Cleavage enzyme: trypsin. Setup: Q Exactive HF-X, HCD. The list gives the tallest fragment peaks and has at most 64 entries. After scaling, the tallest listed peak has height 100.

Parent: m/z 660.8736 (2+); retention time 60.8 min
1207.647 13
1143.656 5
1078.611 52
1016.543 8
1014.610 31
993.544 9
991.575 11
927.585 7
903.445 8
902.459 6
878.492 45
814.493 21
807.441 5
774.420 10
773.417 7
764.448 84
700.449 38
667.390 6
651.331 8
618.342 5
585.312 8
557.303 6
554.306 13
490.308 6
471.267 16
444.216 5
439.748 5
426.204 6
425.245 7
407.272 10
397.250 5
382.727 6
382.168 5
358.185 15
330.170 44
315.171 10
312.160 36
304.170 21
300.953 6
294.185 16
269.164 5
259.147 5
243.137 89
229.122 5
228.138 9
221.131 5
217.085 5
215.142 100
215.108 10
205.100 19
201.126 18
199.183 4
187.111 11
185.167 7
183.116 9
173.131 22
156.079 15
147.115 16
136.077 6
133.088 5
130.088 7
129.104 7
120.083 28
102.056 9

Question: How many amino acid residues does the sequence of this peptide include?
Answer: Peptide length = 11 residues.

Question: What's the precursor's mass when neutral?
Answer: It is 1319.733 Da, since (m/z − 1.00728) × 2 gives that value.

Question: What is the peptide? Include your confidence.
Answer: IESLNPLM(+15.99)IFK
Match probability: 0.99

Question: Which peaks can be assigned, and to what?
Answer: y1 = 147.115; y2 = 294.185; y3 = 407.272; y4 = 554.306; y5 = 667.390; y6 = 764.448; y6++ = 382.727; y7 = 878.492; y7++ = 439.748; y8 = 991.575; y9 = 1078.611; y10 = 1207.647; b2 = 243.137; b3 = 330.170; b5 = 557.303; y1-H2O = 129.104; y1-NH3 = 130.088; y4-CH4SO = 490.308; y6-CH4SO = 700.449; y7-CH4SO = 814.493; y9-CH4SO = 1014.610; y10-CH4SO = 1143.656; b3-H2O = 312.160; b4-H2O = 425.245; a2 = 215.142; internal SL-CO = 173.131; internal SL-H2O = 183.116; internal SL = 201.126; internal ES = 217.085; internal LN = 228.138; internal SLN = 315.171; internal PLM(+15.99) = 358.185; internal ESLN = 444.216; internal PLM(+15.99)I = 471.267; internal PLM(+15.99)IF = 618.342; immonium E = 102.056; immonium F = 120.083

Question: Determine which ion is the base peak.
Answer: The signal at m/z 215.142 corresponds to a2, namely the first 2 residues (IE), charge 1+, minus CO.

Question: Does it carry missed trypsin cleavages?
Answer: Count: 0.

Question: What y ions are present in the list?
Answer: y1, y2, y3, y4, y5, y6, y7, y8, y9 and y10.